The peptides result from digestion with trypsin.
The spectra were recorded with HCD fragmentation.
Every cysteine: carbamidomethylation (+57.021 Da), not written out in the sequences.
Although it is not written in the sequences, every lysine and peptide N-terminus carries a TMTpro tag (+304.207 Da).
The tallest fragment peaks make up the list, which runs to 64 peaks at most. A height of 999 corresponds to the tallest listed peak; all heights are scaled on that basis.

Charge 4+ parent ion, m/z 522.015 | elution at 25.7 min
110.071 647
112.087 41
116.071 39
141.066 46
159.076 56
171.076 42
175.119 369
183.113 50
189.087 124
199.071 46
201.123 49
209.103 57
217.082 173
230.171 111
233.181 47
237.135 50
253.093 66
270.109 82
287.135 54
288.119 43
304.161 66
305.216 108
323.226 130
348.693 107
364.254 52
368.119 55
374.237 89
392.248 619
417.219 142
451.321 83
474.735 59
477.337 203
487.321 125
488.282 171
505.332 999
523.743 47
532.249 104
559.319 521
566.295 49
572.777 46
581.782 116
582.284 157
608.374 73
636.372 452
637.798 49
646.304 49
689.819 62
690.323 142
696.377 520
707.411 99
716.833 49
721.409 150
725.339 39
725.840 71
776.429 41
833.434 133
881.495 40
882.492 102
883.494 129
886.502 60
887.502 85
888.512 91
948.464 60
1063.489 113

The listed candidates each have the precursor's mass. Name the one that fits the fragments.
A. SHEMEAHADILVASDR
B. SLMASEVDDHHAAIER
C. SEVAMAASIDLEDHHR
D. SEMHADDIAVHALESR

B (SLMASEVDDHHAAIER). Matched fragment ions of the b and y series: 2 for A, 20 for B, 2 for C and 4 for D.

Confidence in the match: 0.99
Matched peaks:
y1	175.119
y2	304.161
y4	488.282
y5	559.319
y6	696.377
y6++	348.693
y7	833.434
y7++	417.219
y8	948.464
y8++	474.735
y9	1063.489
y9++	532.249
y10++	581.782
y11++	646.304
y12++	689.819
y13++	725.339
b1	392.248
b2	505.332
b3	636.372
b4	707.411
y2-NH3	287.135
y10-H2O++	572.777
y13-NH3++	716.833
b2-H2O	487.321
b5-H2O	776.429
a1	364.254
a2	477.337
a3	608.374
AS-H2O internal	141.066
AS internal	159.076
SE-CO internal	189.087
SE-H2O internal	199.071
HA internal	209.103
SE internal	217.082
DH internal	253.093
ASE-H2O internal	270.109
ASE internal	288.119
DDH internal	368.119
immonium H	110.071
immonium R-NH3	112.087
intact tag	305.216
y10++ isotope	582.284